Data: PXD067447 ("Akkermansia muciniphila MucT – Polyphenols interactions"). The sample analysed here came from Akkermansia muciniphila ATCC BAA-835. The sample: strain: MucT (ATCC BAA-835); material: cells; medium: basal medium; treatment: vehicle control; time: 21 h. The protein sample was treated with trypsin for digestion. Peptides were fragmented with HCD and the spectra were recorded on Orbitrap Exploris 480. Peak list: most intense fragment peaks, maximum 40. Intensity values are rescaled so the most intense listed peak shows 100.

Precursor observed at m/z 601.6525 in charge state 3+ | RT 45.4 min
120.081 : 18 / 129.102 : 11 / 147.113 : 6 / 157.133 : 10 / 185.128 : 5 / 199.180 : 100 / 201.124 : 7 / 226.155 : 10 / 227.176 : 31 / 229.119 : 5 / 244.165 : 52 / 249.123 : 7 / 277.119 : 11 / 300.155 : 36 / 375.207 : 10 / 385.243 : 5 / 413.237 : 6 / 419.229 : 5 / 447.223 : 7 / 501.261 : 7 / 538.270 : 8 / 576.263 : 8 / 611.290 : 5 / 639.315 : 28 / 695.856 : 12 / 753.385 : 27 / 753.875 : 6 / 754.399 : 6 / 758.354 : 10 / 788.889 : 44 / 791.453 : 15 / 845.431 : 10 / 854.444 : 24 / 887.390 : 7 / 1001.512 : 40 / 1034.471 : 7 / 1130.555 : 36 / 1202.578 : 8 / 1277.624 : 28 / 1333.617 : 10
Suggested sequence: IIADIFEFTSKYMPK
Probability: 99%
Chemical formula: C86H131N17O23S | Theoretical neutral mass: 1801.9324 Da | Mass error: +1.8 ppm | Share of listed intensity explained: 83% | Backbone bonds with an ion: 11 of 14 | Protein: methylmalonyl-CoA mutase (Amuc_1983, B2UNS8) | Organism: Akkermansia muciniphila | Neutral mass: 1801.936 Da | Residues the ladder does not order: A3-D4, T9-K11
Annotated peaks:
120.081 : 18 imm F / 129.102 : 11 y1-H2O / 147.113 : 6 y1 / 157.133 : 10 IA-CO internal / 185.128 : 5 IA internal / 199.180 : 100 a2 / 201.124 : 7 DI-CO internal / 226.155 : 10 y2-H2O / 227.176 : 31 b2 / 229.119 : 5 DI internal / 244.165 : 52 y2 / 249.123 : 7 FT internal / 277.119 : 11 FE internal / 300.155 : 36 IAD internal / 375.207 : 10 y3 / 385.243 : 5 a4 / 413.237 : 6 b4 / 419.229 : 5 ? / 447.223 : 7 ADIF internal / 501.261 : 7 y8²⁺ / 538.270 : 8 y4 / 576.263 : 8 ? / 611.290 : 5 ? / 639.315 : 28 y10²⁺ / 695.856 : 12 y11²⁺ / 753.385 : 27 ? / 753.875 : 6 ? / 754.399 : 6 ? / 758.354 : 10 ? / 788.889 : 44 y13²⁺ / 791.453 : 15 ? / 845.431 : 10 y14²⁺ / 854.444 : 24 y7 / 887.390 : 7 ? / 1001.512 : 40 y8 / 1034.471 : 7 ? / 1130.555 : 36 y9 / 1202.578 : 8 ? / 1277.624 : 28 y10 / 1333.617 : 10 ?